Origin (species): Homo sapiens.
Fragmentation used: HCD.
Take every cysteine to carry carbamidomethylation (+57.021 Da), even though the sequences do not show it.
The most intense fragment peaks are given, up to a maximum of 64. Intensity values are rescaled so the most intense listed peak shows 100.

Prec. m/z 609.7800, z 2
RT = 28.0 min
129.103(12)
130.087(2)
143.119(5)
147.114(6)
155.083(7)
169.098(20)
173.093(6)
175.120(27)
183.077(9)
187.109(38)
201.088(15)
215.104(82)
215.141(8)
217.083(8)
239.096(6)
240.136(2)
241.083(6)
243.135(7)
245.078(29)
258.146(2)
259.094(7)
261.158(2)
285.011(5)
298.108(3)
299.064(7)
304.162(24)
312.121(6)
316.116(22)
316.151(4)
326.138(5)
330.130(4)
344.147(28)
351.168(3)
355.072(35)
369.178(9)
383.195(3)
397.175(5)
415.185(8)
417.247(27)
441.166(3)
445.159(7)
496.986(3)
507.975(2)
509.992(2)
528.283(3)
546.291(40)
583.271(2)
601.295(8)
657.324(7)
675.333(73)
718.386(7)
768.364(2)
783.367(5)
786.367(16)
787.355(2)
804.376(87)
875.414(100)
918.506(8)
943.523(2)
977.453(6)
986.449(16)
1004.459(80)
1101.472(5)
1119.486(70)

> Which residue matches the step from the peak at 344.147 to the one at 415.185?
Observed difference: 71.038. Matching residue: alanine (A). Residue mass: 71.037.

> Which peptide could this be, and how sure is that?
VDEAEEEIER
Chance of being right: 99%
Competing matches: none close

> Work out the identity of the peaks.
{"173.093": "int EA-CO", "175.120": "y1", "183.077": "int EA-H2O", "187.109": "a2", "201.088": "int EA", "215.104": "b2", "215.141": "int EI-CO", "217.083": "int DE-CO", "241.083": "int EE-H2O", "243.135": "int EI", "245.078": "int DE", "259.094": "int EE", "304.162": "y2", "312.121": "int EAE-H2O", "316.116": "int DEA", "316.151": "a3", "326.138": "b3-H2O", "330.130": "int EAE", "344.147": "b3", "397.175": "b4-H2O", "415.185": "b4", "417.247": "y3", "445.159": "int DEAE", "528.283": "y4-H2O", "546.291": "y4", "657.324": "y5-H2O", "675.333": "y5", "786.367": "y6-H2O", "787.355": "y6-NH3", "804.376": "y6", "875.414": "y7", "986.449": "y8-H2O", "1004.459": "y8", "1101.472": "y9-H2O", "1119.486": "y9"}

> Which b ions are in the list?
b2, b3 and b4.

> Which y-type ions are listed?
y1, y2, y3, y4, y5, y6, y7, y8 and y9.

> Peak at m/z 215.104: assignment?
It is b2 at m/z 215.104: the first 2 residues (VD), charge 1+.

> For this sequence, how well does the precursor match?
From the calculated m/z, 609.7779, an error of +3.5 ppm follows.